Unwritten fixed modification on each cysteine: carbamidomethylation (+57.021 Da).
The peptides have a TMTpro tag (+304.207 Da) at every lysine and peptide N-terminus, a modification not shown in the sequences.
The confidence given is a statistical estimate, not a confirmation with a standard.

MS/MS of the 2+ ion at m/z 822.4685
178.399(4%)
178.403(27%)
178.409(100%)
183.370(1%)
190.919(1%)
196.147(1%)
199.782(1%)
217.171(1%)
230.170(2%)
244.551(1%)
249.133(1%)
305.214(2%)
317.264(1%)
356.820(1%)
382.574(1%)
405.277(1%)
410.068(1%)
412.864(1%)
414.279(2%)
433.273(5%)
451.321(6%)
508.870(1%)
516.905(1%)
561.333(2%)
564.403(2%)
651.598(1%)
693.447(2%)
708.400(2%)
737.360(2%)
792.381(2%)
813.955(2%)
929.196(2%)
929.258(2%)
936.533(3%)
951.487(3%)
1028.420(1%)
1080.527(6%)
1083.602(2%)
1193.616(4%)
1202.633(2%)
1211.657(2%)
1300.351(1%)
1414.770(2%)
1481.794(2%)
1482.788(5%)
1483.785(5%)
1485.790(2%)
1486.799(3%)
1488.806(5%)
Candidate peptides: {"QQFDQEIK": "99%"}
Mods: only the fixed ones; Chemical formula: C61[13C]14H120N14[15N]4O22; Species: Homo sapiens; Precursor neutral mass: 1642.922 Da
What each peak is:
305.214,whole tag
405.277,a1
433.273,b1
451.321,y1
561.333,b2
564.403,y2
693.447,y3
708.400,b3
813.955,p-NH3++
936.533,y5
951.487,b5
1080.527,b6
1083.602,y6
1193.616,b7
1211.657,y7

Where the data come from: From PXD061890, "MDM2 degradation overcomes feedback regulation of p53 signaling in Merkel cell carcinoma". The sample material stems from Homo sapiens. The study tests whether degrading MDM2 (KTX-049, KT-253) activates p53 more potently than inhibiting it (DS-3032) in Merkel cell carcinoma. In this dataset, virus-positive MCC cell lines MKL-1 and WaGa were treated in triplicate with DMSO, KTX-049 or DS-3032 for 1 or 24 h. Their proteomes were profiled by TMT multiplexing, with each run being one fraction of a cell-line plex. Enzymatic digestion was performed using trypsin. The peptide ions were fragmented by HCD; the mass spectrometer was Orbitrap Fusion Lumos.